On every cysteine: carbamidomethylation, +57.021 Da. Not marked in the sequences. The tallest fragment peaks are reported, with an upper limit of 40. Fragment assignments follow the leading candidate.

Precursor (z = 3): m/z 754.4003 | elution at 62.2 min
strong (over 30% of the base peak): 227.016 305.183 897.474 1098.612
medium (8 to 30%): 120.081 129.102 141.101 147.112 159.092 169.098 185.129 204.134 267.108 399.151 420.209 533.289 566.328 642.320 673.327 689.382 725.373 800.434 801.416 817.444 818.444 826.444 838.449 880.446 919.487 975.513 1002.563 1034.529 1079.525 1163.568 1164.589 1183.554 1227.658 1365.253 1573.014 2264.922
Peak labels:
y1-H2O: 129.10
PA-CO internal: 141.10
y1: 147.11
PA internal: 169.10
LA internal: 185.13
y2: 204.13
HE internal: 267.11
y3: 305.18
y4: 420.21
y5: 533.29
PAIQGV internal: 566.33
b5: 642.32
y7: 689.38
y8: 817.44
b7: 826.44
b8-NH3: 880.45
b8: 897.47
b9: 1034.53
y11: 1098.61
b10: 1163.57
y12: 1227.66
Leading candidate: [+43.0058]-RLEAELAAHEPAIQGVLDTGK
Assignment confidence: 75%
Competing matches: nothing close

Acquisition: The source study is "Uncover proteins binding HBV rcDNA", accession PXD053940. Taxon: Homo sapiens. The sample: strain: HepG2-NTCP-K7; material: cell extract; time: 5 min; extract: streptavidin bead pull-down, urea elution. Digestion protease: trypsin. Tandem mass spectra were obtained on Orbitrap Exploris 480 by means of HCD fragmentation.